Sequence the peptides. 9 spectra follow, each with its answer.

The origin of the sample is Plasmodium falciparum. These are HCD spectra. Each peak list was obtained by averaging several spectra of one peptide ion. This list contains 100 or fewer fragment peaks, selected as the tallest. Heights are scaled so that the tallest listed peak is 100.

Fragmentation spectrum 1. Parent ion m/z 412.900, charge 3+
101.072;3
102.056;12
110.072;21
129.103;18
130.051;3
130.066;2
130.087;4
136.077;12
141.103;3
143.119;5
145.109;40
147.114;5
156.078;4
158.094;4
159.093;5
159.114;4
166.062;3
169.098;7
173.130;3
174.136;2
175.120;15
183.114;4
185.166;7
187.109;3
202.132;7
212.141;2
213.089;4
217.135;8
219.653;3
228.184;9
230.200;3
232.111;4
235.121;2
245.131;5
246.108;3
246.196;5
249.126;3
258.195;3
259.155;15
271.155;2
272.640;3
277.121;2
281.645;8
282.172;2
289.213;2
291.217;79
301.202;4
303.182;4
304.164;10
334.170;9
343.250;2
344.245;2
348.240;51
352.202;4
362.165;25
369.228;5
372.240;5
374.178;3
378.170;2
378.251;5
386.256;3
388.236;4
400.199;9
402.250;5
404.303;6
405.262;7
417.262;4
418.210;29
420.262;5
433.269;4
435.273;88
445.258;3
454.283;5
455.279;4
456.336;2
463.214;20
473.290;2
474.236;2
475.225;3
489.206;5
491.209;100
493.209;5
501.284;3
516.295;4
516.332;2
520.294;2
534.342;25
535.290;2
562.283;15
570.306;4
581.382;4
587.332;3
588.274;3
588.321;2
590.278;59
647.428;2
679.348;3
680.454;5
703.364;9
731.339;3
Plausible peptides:
  [+144.1021]-GC[+57.0215]EVIVSGK[+144.1021] [0.99]
Peak labels:
* 491.21 = b3
* 435.27 = y3
* 291.22 = y1
* 590.28 = b4
* 348.24 = y2
* 145.11 = cleaved tag
* 362.17 = b2
* 534.34 = y4
* 463.21 = a3
* 562.28 = a4
* 102.06 = E immonium
* 703.36 = b5
* 334.17 = a2
* 169.10 = int. VS-H2O
* 202.13 = b1
* 159.11 = int. VS-CO
* 417.26 = y3-H2O
* 187.11 = int. VS
* 647.43 = y5
* 516.33 = y4-H2O
* 174.14 = a1

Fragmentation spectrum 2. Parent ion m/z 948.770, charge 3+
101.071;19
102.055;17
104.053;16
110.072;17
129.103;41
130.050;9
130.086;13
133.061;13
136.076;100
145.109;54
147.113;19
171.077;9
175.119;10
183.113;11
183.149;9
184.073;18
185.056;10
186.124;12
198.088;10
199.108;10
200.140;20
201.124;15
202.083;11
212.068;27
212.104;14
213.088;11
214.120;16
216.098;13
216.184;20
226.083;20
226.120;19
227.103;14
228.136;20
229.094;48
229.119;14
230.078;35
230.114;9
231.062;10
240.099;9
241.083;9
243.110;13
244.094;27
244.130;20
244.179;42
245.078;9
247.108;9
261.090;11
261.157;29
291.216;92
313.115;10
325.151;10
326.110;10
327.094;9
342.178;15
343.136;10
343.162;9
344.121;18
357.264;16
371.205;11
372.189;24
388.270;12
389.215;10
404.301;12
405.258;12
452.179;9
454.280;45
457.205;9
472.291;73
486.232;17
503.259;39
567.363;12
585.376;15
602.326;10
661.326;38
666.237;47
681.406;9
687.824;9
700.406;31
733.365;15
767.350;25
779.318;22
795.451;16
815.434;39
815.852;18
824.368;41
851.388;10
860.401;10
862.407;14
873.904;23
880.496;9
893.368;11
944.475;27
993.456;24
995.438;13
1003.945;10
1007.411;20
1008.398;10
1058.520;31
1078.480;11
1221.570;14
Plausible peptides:
  [+144.1021]-DMC[+57.0215]DINNMNNDINNNINNIYK[+144.1021] [0.90]
Peak labels:
* 136.08 = Y immonium
* 291.22 = y1
* 145.11 = cleaved tag
* 666.24 = b4
* 454.28 = y2
* 779.32 = b5
* 1007.41 = b7
* 344.12 = int. NND
* 795.45 = y5
* 104.05 = M immonium
* 342.18 = int. INN
* 862.41 = y20+++
* 567.36 = y3
* 893.37 = b6
* 1008.40 = b7 iso1
* 343.14 = int. NNN
* 681.41 = y4
* 457.21 = int. DINN
* 343.16 = int. DIN

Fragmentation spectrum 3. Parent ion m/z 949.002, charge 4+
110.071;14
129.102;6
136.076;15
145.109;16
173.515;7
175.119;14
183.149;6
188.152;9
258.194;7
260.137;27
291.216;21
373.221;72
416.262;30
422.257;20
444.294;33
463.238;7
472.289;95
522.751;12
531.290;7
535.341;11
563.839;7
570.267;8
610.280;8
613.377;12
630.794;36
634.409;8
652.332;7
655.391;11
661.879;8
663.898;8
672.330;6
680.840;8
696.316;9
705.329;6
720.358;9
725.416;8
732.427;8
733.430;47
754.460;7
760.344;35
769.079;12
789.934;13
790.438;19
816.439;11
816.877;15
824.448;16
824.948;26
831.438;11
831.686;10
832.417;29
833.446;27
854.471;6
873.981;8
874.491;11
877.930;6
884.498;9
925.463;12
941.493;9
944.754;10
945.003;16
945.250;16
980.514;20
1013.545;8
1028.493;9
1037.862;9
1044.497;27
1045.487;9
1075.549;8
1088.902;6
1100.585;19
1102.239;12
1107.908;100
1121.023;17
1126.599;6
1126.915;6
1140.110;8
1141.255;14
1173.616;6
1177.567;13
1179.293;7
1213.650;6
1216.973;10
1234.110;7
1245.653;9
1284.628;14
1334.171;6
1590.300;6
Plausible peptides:
  [+144.1021]-DLVPLGDK[+144.1021]VTILGETAERLSESHPDATEDLQR [0.99]
Peak labels:
* 1107.91 = y29+++
* 472.29 = b3
* 373.22 = b2
* 444.29 = a3
* 416.26 = y3
* 832.42 = y7
* 260.14 = b1
* 1044.50 = y9
* 980.51 = y25+++
* 1121.02 = y20++
* 945.00 = prec-NH3++++ iso1
* 145.11 = cleaved tag
* 945.25 = prec-NH3++++ iso2
* 110.07 = H immonium
* 175.12 = y1
* 1284.63 = y23++
* 1177.57 = y21++
* 522.75 = y9++
* 613.38 = b9++
* 655.39 = int. PLGDK[+144.1021]
* 944.75 = prec-NH3++++
* 1037.86 = y27+++
* 1045.49 = y9 iso1
* 1075.55 = y28+++
* 663.90 = b10++
* 531.29 = y4
* 754.46 = int. PLGDK[+144.1021]V
* 563.84 = b8++
* 1234.11 = y22++
* 854.47 = b7
* 1334.17 = y24++

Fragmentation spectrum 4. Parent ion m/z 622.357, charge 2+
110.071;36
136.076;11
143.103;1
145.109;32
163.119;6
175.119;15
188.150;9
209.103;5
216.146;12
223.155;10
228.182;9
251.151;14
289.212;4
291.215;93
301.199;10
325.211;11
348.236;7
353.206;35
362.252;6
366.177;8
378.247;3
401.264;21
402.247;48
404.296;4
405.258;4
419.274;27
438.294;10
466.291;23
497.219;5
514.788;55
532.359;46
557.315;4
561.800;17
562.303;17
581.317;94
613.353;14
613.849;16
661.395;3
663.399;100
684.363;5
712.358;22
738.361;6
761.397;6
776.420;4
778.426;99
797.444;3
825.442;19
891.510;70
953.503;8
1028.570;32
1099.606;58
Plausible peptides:
  [+144.1021]-AHLDMLQK[+144.1021] [0.99]
Peak labels:
* 663.40 = y4
* 778.43 = y5
* 581.32 = b4
* 291.22 = y1
* 891.51 = y6
* 514.79 = y7++
* 402.25 = y2-NH3
* 532.36 = y3
* 110.07 = H immonium
* 353.21 = b2
* 1028.57 = y7
* 145.11 = cleaved tag
* 419.27 = y2
* 466.29 = b3
* 712.36 = b5
* 401.26 = y2-H2O
* 825.44 = b6
* 613.85 = prec-NH3++
* 613.35 = prec-H2O++
* 251.15 = int. HL
* 216.15 = b1
* 325.21 = a2
* 223.16 = int. HL-CO
* 438.29 = a3
* 188.15 = a1
* 953.50 = b7
* 366.18 = int. HLD
* 761.40 = y5-NH3
* 684.36 = a5
* 497.22 = int. HLDM
* 797.44 = a6

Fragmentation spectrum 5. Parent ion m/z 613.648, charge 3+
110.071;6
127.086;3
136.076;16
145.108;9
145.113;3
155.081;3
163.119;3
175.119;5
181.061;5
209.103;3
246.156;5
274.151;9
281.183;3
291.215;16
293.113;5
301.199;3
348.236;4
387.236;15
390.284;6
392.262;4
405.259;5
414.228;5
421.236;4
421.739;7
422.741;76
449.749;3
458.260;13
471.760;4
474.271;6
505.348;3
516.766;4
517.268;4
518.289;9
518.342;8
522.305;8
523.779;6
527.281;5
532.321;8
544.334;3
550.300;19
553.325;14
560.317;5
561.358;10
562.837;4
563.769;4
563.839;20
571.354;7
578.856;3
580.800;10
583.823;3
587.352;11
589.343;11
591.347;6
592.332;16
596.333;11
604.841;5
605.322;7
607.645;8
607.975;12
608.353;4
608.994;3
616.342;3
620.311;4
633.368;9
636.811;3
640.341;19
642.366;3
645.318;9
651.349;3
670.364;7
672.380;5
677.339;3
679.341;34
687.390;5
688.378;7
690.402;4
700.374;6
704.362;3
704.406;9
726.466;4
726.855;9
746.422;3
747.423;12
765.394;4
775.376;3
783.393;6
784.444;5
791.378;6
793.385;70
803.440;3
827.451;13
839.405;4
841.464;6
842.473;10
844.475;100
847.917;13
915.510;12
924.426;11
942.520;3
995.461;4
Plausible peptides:
  [+144.1021]-EIYENMAPGENK[+144.1021]R [0.99]
Peak labels:
* 844.48 = y6
* 422.74 = y6++
* 793.39 = b5
* 679.34 = b4
* 550.30 = b3
* 136.08 = Y immonium
* 387.24 = b2
* 827.45 = y6-NH3
* 458.26 = y7++
* 747.42 = y5
* 607.98 = prec-NH3+++
* 915.51 = y7
* 924.43 = b6
* 561.36 = y3
* 580.80 = y9++
* 274.15 = b1
* 726.86 = y11++
* 145.11 = cleaved tag
* 645.32 = y10++
* 522.31 = a3
* 607.65 = prec-H2O+++
* 670.36 = int. PGENK[+144.1021]
* 783.39 = y12++
* 523.78 = y8++
* 246.16 = a1
* 414.23 = y6-NH3++
* 175.12 = y1
* 293.11 = int. YE
* 995.46 = b7
* 690.40 = y4
* 765.39 = a5
* 449.75 = y7-NH3++
* 544.33 = y3-NH3
* 281.18 = y3++
* 636.81 = y10-NH3++
* 651.35 = a4
* 775.38 = b5-H2O
* 155.08 = int. PG
* 127.09 = int. PG-CO

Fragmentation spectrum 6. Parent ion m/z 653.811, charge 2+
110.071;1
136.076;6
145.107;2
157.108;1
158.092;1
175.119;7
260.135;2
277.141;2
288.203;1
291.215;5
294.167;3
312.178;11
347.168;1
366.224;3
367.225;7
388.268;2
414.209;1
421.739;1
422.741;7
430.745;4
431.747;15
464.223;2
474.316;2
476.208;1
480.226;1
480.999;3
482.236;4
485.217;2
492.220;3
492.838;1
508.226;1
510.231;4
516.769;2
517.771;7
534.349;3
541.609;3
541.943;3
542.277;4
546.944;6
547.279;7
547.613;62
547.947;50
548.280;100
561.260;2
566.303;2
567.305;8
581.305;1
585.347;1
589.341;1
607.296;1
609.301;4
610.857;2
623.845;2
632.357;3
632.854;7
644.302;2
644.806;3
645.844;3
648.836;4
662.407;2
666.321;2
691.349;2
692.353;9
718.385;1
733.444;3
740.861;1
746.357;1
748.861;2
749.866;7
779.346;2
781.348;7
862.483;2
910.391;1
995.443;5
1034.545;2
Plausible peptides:
  [+144.1021]-EGTETFADHR [0.90]
Peak labels:
* 312.18 = y2
* 175.12 = y1
* 995.44 = b8
* 644.81 = prec-H2O++
* 294.17 = y2-H2O
* 561.26 = b4
* 644.30 = b5-H2O
* 145.11 = cleaved tag
* 157.11 = y1-H2O
* 480.23 = y4-H2O
* 158.09 = y1-NH3
* 746.36 = y6
* 110.07 = H immonium
* 414.21 = b3-H2O

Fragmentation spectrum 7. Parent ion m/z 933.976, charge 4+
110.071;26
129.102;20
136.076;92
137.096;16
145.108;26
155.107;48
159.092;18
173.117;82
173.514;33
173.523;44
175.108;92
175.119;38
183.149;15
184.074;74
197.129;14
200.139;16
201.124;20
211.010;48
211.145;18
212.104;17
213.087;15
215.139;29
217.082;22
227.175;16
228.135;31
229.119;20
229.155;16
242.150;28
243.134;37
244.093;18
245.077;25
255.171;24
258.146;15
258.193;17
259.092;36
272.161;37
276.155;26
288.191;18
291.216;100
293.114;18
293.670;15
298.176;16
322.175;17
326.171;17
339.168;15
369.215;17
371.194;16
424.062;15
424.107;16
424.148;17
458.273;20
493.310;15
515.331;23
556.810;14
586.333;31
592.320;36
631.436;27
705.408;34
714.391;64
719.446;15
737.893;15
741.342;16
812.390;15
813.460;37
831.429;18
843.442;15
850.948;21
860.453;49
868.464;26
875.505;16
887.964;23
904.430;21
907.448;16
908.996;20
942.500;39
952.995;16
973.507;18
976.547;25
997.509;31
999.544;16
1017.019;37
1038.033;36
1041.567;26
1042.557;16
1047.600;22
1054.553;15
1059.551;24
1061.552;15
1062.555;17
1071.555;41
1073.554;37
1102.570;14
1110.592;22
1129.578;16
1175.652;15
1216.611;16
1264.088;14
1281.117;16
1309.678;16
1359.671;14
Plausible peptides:
  [+144.1021]-ALEQQVEEMRTQLEELEDELQATEDAK[+144.1021]LR [0.99]
Peak labels:
* 714.39 = b5
* 1071.56 = b8
* 942.50 = b7
* 175.12 = y1
* 813.46 = b6
* 1073.55 = y17++
* 1017.02 = y16++
* 592.32 = y14+++
* 586.33 = b4
* 631.44 = y4
* 145.11 = cleaved tag
* 976.55 = y7
* 887.96 = y14++
* 1047.60 = y8
* 850.95 = b13++
* 458.27 = b3
* 831.43 = y13++
* 875.51 = y6
* 371.19 = int. LEQ
* 1175.65 = y9

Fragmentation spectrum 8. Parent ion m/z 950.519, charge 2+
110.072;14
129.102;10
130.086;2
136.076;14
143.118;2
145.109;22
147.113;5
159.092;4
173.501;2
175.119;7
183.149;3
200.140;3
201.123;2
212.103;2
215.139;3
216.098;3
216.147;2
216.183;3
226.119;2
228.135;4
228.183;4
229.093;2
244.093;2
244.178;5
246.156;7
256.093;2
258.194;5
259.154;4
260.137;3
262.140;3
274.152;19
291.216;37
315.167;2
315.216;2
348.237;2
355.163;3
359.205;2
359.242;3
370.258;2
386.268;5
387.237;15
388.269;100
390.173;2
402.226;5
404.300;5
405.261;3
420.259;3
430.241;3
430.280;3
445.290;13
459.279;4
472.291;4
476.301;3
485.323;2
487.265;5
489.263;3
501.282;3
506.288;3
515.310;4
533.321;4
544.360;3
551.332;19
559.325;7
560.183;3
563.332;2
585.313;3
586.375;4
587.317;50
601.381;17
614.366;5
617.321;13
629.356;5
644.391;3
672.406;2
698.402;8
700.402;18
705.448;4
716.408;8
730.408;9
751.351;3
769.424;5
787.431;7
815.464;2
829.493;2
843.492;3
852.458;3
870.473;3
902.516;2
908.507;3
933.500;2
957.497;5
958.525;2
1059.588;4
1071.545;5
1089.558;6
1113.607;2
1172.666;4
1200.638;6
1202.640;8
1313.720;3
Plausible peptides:
  [+144.1021]-ELAEISTSNLFYPK[+144.1021] [0.99]
Peak labels:
* 388.27 = y2
* 587.32 = b4
* 291.22 = y1
* 145.11 = cleaved tag
* 274.15 = b1
* 551.33 = y3
* 700.40 = b5
* 387.24 = b2
* 136.08 = Y immonium
* 1202.64 = b10
* 698.40 = y4
* 559.33 = a4
* 246.16 = a1
* 787.43 = b6
* 1200.64 = y9
* 1089.56 = b9
* 1071.55 = b9-H2O
* 769.42 = b6-H2O
* 957.50 = b8-H2O
* 228.14 = int. NL
* 533.32 = y3-H2O
* 870.47 = b7-H2O
* 1313.72 = y10
* 200.14 = int. NL-CO
* 430.28 = a3
* 359.24 = a2
* 908.51 = y6-NH3
* 370.26 = y2-H2O
* 201.12 = int. IS
* 672.41 = a5
* 315.17 = int. SNL
* 1113.61 = y8

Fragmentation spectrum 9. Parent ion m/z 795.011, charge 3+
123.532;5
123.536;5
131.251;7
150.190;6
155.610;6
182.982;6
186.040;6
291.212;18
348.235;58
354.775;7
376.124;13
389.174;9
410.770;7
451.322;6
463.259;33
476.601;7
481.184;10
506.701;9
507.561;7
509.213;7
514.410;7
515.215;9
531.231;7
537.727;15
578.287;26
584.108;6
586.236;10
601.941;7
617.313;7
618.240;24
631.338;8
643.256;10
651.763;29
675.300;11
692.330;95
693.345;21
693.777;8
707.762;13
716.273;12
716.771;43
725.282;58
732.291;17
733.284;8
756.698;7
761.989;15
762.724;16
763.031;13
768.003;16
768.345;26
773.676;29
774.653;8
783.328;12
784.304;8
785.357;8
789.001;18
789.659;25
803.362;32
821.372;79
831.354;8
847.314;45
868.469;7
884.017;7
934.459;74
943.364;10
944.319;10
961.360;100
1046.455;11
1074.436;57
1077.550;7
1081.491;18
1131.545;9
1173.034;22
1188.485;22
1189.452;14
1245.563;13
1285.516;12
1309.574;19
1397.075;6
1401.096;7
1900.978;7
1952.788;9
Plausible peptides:
  [+144.1021]-EDNDNDNINNM[+15.9949]LENDDGK[+144.1021] [0.99]
Peak labels:
* 961.36 = b7
* 692.33 = y5
* 821.37 = y6
* 934.46 = y7
* 348.24 = y2
* 1074.44 = b8
* 847.31 = b6
* 463.26 = y3
* 803.36 = y6-H2O
* 773.68 = prec-CH4SO+++
* 578.29 = y4
* 618.24 = b4
* 1188.49 = b9
* 693.35 = y5 iso1
* 1309.57 = y10
* 1081.49 = y8
* 291.21 = y1
* 789.00 = prec-H2O+++
* 732.29 = b5
* 1245.56 = y10-CH4SO
* 376.12 = int. NNM[+15.9949]
* 1285.52 = b10-NH3
* 675.30 = y5-NH3
* 1046.46 = a8
* 944.32 = b7-NH3
* 389.17 = b2
* 1131.55 = y9-CH4SO
* 733.28 = b5 iso1